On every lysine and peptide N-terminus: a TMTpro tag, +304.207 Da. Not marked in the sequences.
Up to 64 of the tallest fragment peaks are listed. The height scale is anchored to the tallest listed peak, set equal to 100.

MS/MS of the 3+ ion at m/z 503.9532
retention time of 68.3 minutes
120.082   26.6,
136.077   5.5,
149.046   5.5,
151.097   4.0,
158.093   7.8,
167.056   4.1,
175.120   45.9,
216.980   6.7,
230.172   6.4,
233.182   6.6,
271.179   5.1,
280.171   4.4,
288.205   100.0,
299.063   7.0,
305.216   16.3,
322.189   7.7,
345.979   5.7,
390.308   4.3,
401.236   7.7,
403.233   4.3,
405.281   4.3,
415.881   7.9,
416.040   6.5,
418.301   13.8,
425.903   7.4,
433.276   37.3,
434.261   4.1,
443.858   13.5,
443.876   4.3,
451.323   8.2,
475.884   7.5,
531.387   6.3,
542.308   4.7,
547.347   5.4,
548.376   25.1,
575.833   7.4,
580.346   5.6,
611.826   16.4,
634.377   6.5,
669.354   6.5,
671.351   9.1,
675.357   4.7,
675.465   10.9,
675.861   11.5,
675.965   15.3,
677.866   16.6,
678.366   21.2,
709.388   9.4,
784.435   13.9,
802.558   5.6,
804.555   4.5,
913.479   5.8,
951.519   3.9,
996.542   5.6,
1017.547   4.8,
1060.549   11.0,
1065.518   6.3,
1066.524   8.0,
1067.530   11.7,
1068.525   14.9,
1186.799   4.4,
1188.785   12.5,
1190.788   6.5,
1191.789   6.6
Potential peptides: {"QFEIERDLR": "99%"}
Chemical formula: C60[13C]7H109N17[15N]2O20 | Theoretical neutral mass: 1508.8272 Da | Precursor mass error: +7.0 ppm | Backbone bonds with an ion: 7 of 8 | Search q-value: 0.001
Peak identities: 288.205 (y_2), 175.120 (y_1), 433.276 (b_1), 120.082 (immonium F), 611.826 (b_7++), 305.216 (whole tag), 784.435 (y_6-NH3), 1060.549 (y_8-NH3), 709.388 (b_3), 671.351 (y_5-NH3), 158.093 (y_1-NH3), 401.236 (y_6++), 913.479 (y_7-NH3), 580.346 (b_2), 271.179 (y_2-NH3), 542.308 (y_4-NH3), 280.171 (y_4++), 403.233 (y_3), 405.281 (a_1), 951.519 (b_5)

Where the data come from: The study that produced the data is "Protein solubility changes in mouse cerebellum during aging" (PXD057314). The sample derives from Mus musculus. Peptides were produced with trypsin as the protease. Spectra were acquired by HCD fragmentation; the instrument was Orbitrap Exploris 480.